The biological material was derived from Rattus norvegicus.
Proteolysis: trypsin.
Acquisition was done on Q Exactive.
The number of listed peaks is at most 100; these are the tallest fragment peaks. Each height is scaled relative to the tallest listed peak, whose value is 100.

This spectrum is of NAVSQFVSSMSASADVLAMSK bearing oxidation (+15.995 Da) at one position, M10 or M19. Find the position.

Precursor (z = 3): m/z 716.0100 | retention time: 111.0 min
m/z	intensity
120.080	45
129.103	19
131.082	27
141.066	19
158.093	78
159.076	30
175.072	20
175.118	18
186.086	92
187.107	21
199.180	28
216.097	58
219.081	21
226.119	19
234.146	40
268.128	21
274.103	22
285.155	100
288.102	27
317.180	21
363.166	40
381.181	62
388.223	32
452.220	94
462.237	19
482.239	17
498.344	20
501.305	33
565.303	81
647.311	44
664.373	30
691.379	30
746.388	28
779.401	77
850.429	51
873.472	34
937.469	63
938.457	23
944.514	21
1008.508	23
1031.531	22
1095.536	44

The modification is assigned to M19: NAVSQFVSSMSASADVLAM[Oxidation]SK. M19 fits y4 at 452.220, y5 at 565.303 and y7 at 779.401; the alternative, M10, fails to.

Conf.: 99%
Assigned peaks: 120.080: imm F, 129.103: y1-H2O, 131.082: internal-SA-CO, 141.066: internal-SA-H2O, 158.093: a2, 159.076: internal-SA, 175.072: internal-SS, 186.086: b2, 187.107: internal-VS, 216.097: internal-SQ, 219.081: internal-SM, 234.146: y2, 268.128: b3-NH3, 274.103: internal-SAD, 285.155: b3, 363.166: y3-H2O, 381.181: y3, 388.223: y4-CH4SO, 452.220: y4, 462.237: internal-VSQF, 482.239: b5-H2O, 501.305: y5-CH4SO, 565.303: y5, 647.311: b6, 664.373: y6, 746.388: b7, 779.401: y7, 850.429: y8, 873.472: y9-CH4SO, 937.469: y9, 944.514: y10-CH4SO, 1008.508: y10, 1095.536: y11